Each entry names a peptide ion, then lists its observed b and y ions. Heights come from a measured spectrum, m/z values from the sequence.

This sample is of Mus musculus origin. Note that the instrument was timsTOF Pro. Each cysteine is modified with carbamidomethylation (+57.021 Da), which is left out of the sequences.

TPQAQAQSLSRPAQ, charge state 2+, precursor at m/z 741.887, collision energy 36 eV
315.166,71 (y3)
327.166,89 (b3)
398.203,72 (b4)
471.267,96 (y4)
526.262,34 (b5)
558.299,60 (y5)
597.299,64 (b6)
671.383,72 (y6)
725.358,27 (b7)
758.416,100 (y7)
886.474,36 (y8)
925.474,11 (b9)
957.511,29 (y9)
1085.570,55 (y10)

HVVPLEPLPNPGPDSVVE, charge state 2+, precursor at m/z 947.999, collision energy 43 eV
336.203,87 (b3)
645.309,76 (y6)
675.382,44 (b6)
772.435,66 (b7)
799.383,48 (y8)
885.519,83 (b8)
913.426,67 (y9)
982.572,21 (b9)
1010.479,22 (y10)
1096.615,100 (b10)

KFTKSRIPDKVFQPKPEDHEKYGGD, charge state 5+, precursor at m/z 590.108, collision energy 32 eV
374.727,56 (b6^2)
403.177,47 (y7^2)
411.151,7 (y4)
431.269,33 (b7^2)
460.691,64 (y8^2)
505.313,32 (b4)
525.212,63 (y9^2)
537.309,76 (b9^2)
539.246,39 (y5)
573.739,55 (y10^2)
592.345,24 (b5)
601.356,33 (b10^2)
637.786,53 (y11^2)
650.890,58 (b11^2)
668.289,66 (y6)
686.312,100 (y12^2)
724.425,42 (b12^2)
750.342,46 (y13^2)
788.454,48 (b13^2)
805.348,77 (y7)
823.876,62 (y14^2)
861.531,25 (b7)
873.410,44 (y15^2)
901.028,55 (b15^2)
920.374,24 (y8)
994.971,45 (y17^2)
1043.497,21 (y18^2)
1049.417,24 (y9)
1073.610,7 (b9)